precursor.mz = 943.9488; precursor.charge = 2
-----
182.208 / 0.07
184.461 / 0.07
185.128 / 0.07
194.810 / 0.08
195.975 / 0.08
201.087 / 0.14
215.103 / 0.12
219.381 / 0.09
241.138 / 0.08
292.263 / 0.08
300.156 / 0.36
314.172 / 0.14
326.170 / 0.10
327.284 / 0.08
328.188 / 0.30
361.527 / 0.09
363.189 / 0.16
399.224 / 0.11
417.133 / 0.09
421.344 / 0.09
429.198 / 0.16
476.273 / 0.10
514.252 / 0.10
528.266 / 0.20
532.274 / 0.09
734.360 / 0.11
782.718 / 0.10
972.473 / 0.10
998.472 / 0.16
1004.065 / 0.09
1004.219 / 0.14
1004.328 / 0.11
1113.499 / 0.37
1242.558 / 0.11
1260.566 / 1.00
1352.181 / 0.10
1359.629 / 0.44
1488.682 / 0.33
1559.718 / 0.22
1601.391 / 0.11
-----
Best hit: VDIAEVFDTYEEITDK (confident, 99%)
Modified residues: none | Monoisotopic mass: 1885.8833 Da | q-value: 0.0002 | Source protein: rRNA biogenesis protein RRP5 (RRP5, Q05022) | Protein positions: 922-937 | Taxon: Saccharomyces cerevisiae
Marked peaks:
m/z 363.189: y3
m/z 476.273: y4
m/z 734.360: y6
m/z 998.472: y8
m/z 1113.499: y9
m/z 1260.566: y10
m/z 1359.629: y11
m/z 1488.682: y12
m/z 1559.718: y13
m/z 215.103: b2
m/z 328.188: b3
m/z 399.224: b4
m/z 528.266: b5
m/z 1242.558: y10-18
m/z 972.473: b9-18
m/z 185.128: internal IA
m/z 201.087: internal AE
m/z 300.156: internal DIA
m/z 314.172: internal IAE
m/z 429.198: internal DIAE

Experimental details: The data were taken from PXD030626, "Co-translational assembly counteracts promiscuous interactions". Taxon: Saccharomyces cerevisiae. Sample conditions: material: affinity pull-down eluate. Digestion of the proteins employed trypsin. Mass spectrometer used: Orbitrap Fusion Lumos. Processing: isotope clusters collapsed and converted to charge 1; other peaks left as measured.